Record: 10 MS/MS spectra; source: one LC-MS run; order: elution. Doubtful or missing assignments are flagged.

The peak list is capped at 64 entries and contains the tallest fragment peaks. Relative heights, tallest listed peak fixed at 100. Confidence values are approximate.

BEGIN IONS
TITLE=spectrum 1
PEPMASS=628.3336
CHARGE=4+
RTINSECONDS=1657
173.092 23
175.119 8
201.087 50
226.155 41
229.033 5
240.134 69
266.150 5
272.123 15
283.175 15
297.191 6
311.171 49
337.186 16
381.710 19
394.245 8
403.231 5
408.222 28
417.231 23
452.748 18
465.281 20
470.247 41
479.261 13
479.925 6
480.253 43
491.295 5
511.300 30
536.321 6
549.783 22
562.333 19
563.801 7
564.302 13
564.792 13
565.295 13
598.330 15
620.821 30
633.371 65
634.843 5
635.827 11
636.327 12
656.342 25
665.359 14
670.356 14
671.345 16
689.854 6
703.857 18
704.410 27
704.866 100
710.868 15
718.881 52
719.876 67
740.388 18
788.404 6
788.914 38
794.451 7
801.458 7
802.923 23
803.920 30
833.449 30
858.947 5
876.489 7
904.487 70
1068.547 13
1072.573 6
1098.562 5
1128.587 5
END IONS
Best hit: unassigned

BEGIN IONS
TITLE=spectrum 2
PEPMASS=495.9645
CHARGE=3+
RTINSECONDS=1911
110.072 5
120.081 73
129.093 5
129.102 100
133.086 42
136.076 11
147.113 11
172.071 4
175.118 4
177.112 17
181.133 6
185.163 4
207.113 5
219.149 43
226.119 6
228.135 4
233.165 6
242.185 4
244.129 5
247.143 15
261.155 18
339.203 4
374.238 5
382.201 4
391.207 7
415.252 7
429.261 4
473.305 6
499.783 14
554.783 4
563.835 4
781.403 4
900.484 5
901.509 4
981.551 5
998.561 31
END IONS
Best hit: unknown

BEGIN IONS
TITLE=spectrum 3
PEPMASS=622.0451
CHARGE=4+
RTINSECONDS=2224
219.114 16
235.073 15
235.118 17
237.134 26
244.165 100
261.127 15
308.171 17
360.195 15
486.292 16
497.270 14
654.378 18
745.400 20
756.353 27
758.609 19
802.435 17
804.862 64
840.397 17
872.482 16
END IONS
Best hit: M[Oxidation]SGLVM[Oxidation]LLPHGYEGQGPEHSSAR
Confidence: low, 60%
Alternative assignments: none
What each peak is:
* 235.073 = b2
* 360.195 = LVM[Oxidation] internal
* 804.862 = y15²⁺
* 840.397 = y8

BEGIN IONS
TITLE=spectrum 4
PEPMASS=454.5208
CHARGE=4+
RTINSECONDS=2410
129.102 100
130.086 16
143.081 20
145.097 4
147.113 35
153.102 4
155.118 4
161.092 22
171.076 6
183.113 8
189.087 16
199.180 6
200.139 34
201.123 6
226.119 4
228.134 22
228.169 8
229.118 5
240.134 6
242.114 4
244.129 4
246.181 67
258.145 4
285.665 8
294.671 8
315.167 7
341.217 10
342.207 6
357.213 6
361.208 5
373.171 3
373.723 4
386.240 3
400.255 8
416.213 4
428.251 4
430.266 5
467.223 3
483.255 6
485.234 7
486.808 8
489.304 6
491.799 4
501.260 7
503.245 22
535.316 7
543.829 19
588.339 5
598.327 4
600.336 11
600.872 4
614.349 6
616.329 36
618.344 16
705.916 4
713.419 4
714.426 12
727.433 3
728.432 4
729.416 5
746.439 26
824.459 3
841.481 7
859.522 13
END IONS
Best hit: [Acetyl]-RPKPVAAPINALADLAR
Confidence: low, 45%
Alternative assignments: none
What each peak is:
* 430.266 = b8²⁺
* 486.808 = b9²⁺
* 535.316 = b10-NH3²⁺
* 543.829 = b10²⁺
* 859.522 = b8

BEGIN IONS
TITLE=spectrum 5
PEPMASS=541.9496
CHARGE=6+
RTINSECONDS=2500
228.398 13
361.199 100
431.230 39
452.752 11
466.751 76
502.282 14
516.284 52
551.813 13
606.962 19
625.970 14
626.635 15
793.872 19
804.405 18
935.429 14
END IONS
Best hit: VGVKHPDQAVVAVAGPIDHGQVHMTNLDWR
Confidence: fairly high, 90%
Alternative assignments: none
Elemental formula: C143H224N44O41S; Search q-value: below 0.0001
What each peak is:
* 361.199 = y2
* 431.230 = b8²⁺
* 466.751 = b9²⁺
* 516.284 = b10²⁺
* 606.962 = y15³⁺
* 625.970 = y16³⁺
* 804.405 = y6
* 935.429 = y7

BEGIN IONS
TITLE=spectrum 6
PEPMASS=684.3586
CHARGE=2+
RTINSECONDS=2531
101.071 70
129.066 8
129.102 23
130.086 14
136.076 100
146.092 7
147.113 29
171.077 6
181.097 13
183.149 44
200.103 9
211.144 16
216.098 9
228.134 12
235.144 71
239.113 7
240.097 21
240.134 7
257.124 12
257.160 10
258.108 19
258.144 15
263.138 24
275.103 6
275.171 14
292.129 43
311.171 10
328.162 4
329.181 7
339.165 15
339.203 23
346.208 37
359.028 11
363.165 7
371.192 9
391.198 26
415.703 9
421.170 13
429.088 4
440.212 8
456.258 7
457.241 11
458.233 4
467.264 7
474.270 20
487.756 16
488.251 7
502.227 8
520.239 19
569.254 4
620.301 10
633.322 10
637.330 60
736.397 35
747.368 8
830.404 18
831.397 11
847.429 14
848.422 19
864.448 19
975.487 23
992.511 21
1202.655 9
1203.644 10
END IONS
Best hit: ELHHAFSSIAAGK
Confidence: very low, 35%
Alternative assignments: none
What each peak is:
* 129.102 = y1-H2O
* 130.086 = y1-NH3
* 147.113 = y1
* 257.160 = y3-H2O
* 258.144 = y3-NH3
* 275.171 = y3
* 329.181 = y4-NH3
* 346.208 = y4
Likely co-fragmented peptide: VYQELNTPIQQVYQAQK, 3+, precursor 684.02. Ions: b2 263.138, b3 391.198, y4 474.270, b4 520.239, b5 633.322, y5 637.330, y6 736.397, b6 747.368, y8 992.511, y10 1202.655

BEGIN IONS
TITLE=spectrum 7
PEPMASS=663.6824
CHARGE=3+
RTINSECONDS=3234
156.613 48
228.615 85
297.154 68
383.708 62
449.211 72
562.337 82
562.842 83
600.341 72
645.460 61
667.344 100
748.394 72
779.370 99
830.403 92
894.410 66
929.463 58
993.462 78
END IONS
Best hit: PQASTISVLVVDDQLTM[Oxidation]R
Confidence: low, 60%
Alternative assignments: none
What each peak is:
* 297.154 = b3
* 667.344 = b7-H2O
* 779.370 = y6
* 830.403 = y7-CH4SO
* 894.410 = y7
* 929.463 = y8-CH4SO
* 993.462 = y8

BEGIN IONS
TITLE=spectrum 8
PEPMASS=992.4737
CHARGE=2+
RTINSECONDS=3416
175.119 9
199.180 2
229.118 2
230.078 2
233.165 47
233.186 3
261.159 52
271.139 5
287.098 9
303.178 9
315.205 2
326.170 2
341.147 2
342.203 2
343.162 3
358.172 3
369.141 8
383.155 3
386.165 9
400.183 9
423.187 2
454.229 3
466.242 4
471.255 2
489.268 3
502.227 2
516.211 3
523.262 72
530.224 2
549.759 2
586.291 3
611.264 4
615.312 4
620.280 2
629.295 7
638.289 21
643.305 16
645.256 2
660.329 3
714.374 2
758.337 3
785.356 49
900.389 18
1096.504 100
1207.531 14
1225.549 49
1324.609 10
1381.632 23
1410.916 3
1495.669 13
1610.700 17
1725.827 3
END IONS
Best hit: no reliable match

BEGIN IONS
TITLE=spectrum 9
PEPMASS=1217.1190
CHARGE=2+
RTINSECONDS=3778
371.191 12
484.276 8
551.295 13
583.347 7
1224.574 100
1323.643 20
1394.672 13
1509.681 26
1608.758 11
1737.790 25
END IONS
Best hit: LLGAELVEVDAVPYSNPDNYVR
Confidence: fairly high, 90%
Alternative assignments: none
Elemental formula: C109H169N27O36; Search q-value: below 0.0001
What each peak is:
* 371.191 = LGAE internal
* 484.276 = b5
* 551.295 = y4
* 1224.574 = y10
* 1323.643 = y11
* 1394.672 = y12
* 1509.681 = y13
* 1608.758 = y14
* 1737.790 = y15

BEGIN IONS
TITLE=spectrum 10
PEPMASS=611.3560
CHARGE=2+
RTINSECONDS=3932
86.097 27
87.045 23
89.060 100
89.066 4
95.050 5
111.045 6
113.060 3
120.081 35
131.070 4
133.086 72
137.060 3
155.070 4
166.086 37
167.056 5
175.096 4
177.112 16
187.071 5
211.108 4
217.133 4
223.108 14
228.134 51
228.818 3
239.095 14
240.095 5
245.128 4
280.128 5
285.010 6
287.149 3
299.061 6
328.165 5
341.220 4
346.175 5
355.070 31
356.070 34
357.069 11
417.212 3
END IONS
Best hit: AGIVKADHALAR
Confidence: very low, 30%
Alternative assignments: none
What each peak is:
* 86.097 = imm(L/I)
* 341.220 = b4

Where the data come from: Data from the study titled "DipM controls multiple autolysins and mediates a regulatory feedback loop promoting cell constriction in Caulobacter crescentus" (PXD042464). Sample organism: Caulobacter vibrioides. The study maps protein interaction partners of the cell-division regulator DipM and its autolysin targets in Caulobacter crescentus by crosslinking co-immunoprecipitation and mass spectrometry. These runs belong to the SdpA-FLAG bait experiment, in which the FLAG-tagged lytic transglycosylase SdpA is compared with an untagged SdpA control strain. Sample details: strain: NA1000 derivative; material: cells; extract: anti-FLAG co-immunoprecipitation after formaldehyde crosslinking. The proteins were cleaved with trypsin. Acquired on Q Exactive Plus with HCD.